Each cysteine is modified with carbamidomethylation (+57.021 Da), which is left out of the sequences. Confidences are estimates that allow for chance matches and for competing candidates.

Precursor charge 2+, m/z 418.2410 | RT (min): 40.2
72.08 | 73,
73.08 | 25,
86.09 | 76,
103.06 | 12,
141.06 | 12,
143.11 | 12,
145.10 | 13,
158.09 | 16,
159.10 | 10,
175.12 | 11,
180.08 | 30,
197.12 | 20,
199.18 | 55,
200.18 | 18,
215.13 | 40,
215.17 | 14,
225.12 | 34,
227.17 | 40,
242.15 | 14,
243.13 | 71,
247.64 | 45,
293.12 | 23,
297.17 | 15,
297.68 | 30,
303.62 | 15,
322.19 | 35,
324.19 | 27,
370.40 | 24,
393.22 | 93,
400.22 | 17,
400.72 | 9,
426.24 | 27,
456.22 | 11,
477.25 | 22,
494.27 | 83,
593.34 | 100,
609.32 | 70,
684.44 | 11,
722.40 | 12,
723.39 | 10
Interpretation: ELVTAFR (fairly high, 90%)
Monoisotopic mass: 834.4600 Da; Precursor mass error: +9.0 ppm; Matched intensity: 57%; Bond coverage: 5 of 6; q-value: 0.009; From protein: Putative ankyrin repeat protein (L484_024564, W9RTB3); Location: 439-445; Residues the ladder does not order: E1-L2
Fragment assignments: immonium V at 72.08, immonium L/I at 86.09, y1 at 175.12, a2 at 215.13, b2-H2O at 225.12, b2 at 243.13, y4(2+) at 247.64, y5(2+) at 297.17, y2 at 322.19, b3-H2O at 324.19, y3 at 393.22, y4-NH3 at 477.25, y4 at 494.27, y5 at 593.34

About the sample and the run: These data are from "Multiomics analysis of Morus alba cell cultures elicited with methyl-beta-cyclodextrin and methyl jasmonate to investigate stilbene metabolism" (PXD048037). Organism: Morus alba. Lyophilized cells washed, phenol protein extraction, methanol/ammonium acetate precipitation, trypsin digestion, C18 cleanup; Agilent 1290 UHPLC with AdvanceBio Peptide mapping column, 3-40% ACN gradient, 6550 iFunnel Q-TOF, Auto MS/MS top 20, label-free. Sample details: material: suspension culture cells; extract: total protein, phenol extraction, tryptic digest; time: 72 h. The proteins were cleaved with trypsin. Spectra were recorded on 6550 iFunnel Q-TOF LC/MS using CID fragmentation.